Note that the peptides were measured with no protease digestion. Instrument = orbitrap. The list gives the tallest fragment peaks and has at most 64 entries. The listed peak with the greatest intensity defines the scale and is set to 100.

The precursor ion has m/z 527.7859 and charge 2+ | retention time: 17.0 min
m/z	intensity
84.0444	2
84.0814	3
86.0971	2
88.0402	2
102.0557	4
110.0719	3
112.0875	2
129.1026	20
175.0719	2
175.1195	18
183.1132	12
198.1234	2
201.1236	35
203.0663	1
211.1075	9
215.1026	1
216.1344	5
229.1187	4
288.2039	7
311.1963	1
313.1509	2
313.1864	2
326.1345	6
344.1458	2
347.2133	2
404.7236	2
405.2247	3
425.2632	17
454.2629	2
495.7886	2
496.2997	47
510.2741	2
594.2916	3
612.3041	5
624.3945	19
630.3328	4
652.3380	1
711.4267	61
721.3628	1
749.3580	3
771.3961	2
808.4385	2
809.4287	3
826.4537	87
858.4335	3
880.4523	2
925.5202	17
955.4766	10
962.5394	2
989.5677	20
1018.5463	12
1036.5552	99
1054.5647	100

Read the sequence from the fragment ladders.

From precursor m/z 527.7859 and charge 2+, the neutral mass comes to 1053.557 Da.

y series | from C-terminus | start H2O + H+ (19.018):
y1 175.1195: +156.1017 = R
y2 288.2039: +113.0844 = L/I
y3 425.2632: +137.0593 = H
y4 496.2997: +71.0365 = A
y5 624.3945: +128.0948 = K
y6 711.4267: +87.0322 = S
y7 826.4537: +115.0270 = D
y8 925.5202: +99.0665 = V
Gap from the last y ion to MH+: 129.04 = E

b series, read from the N-terminus, beginning at a proton (1.007):
b2 229.1187: +228.1114 = perhaps D + L/I, or E + V, or M + P (order unknown)
b3 344.1458: +115.0271 = D
b ion 880.4523: +536.3065 = residues left unassigned
From the last b ion to the whole peptide (MH+ - H2O): 156.10 = R

The matching sequence is EVDSKAHLR, which has a calculated mass of 1053.557 Da. The steps do not tell L from I, so the letters chosen there are not shown by the ladders.

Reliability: 0.99
Explained peaks: 175.1195 = y1; 288.2039 = y2; 425.2632 = y3; 496.2997 = y4; 624.3945 = y5; 711.4267 = y6; 826.4537 = y7; 925.5202 = y8; 229.1187 = b2; 344.1458 = b3; 880.4523 = b8; 347.2133 = y6-H2O²⁺; 808.4385 = y7-H2O; 809.4287 = y7-NH3; 404.7236 = y7-H2O²⁺; 454.2629 = y8-H2O²⁺; 211.1075 = b2-H2O; 326.1345 = b3-H2O; 612.3041 = b6-H2O; 749.3580 = b7-H2O; 102.0557 = a1; 201.1236 = a2; 1054.5647 = prec; 175.0719 = int DS-CO; 198.1234 = int SK-H2O; 203.0663 = int DS; 215.1026 = int VD; 216.1344 = int SK; 84.0444 = imm(E-H2O); 84.0814 = imm(K-NH3); 86.0971 = imm(L/I); 88.0402 = imm(D); 110.0719 = imm(H); 112.0875 = imm(R-NH3)